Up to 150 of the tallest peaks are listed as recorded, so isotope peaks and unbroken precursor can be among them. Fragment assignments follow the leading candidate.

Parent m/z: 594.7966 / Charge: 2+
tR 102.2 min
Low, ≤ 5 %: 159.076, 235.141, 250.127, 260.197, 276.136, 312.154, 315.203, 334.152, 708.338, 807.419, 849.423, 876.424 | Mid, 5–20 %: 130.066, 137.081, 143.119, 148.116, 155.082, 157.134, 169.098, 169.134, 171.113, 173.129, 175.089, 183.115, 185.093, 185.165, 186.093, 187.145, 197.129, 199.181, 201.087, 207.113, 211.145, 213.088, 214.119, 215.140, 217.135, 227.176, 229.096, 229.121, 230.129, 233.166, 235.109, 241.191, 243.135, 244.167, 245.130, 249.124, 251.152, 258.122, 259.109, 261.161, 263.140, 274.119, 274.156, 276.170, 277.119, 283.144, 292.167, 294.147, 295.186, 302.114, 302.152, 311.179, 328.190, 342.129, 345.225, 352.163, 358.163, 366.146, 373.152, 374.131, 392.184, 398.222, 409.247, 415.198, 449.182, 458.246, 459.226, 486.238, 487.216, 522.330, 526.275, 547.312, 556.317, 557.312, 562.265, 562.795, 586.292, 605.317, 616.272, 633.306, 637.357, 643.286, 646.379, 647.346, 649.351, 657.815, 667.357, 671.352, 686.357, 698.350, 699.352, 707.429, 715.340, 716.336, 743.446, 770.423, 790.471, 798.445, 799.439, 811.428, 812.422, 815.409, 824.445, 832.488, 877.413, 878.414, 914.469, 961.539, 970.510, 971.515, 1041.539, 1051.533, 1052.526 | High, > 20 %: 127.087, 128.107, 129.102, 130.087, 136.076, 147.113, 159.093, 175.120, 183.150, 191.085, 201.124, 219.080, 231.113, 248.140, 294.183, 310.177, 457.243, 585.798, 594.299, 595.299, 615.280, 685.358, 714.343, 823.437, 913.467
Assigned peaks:
- y1 +K, 147.113
- y2 +Y, 310.177
- y3 +V, 409.247
- y4 +L, 522.330
- y5 +D, 637.357
- y6 +W, 823.437
- y7 +F, 970.510
- y8 +A, 1041.539
- b2 +M[Oxidation]A, 219.080
- b3 +F, 366.146
- y1-H2O, 129.102
- y1-NH3, 130.087
- y2-H2O, 292.167
- b2-CH4SO, 155.082
- b3-CH4SO, 302.152
- b7-CH4SO, 815.409
- a2, 191.085
- parent-CH4SO^2+, 562.795
- internal DLV, 328.190
- internal WDL, 415.198
- internal FWD, 449.182
- internal FWDL, 562.265
- imm. Y, 136.076
- imm. W, 159.093
- imm. Y iso1, 137.081
- y1 iso1, 148.116
- y2 iso1, 311.179
- y6 iso1, 824.445
- y7 iso1, 971.515
Candidate: M[Oxidation]AFWDLVYK
Probability: 0.90
Modified residues: oxidation on M1
Elemental formula: C58H81N11O14S
Calculated monoisotopic mass: 1187.5685 Da
Precursor error: +8.5 ppm
Explained intensity: 32%
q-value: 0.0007
Source protein: Carboxylic ester hydrolase (A0A8R2G9B8)
Precursor neutral mass: 1187.579 Da
Residues the ladder does not order: none
Looks chimeric with: QFDIEVYFK, charge 2, m/z 594.80; its peaks: b2 276.136, y2 294.183, y3 457.243, y4 556.317, y5 685.358, y6 798.445, y7 913.467

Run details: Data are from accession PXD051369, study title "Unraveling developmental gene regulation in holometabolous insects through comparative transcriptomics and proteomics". The sample analysed here came from Bombyx mori. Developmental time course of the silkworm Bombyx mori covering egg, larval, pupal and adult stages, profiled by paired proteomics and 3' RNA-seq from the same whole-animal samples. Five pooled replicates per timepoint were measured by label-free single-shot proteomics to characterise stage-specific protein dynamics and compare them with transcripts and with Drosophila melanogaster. Sample conditions: material: whole animal; time: pupa, day 3 post-pupation; stage: pupa. Enzymatic digestion was performed using trypsin. Setup: Orbitrap Exploris 480, HCD.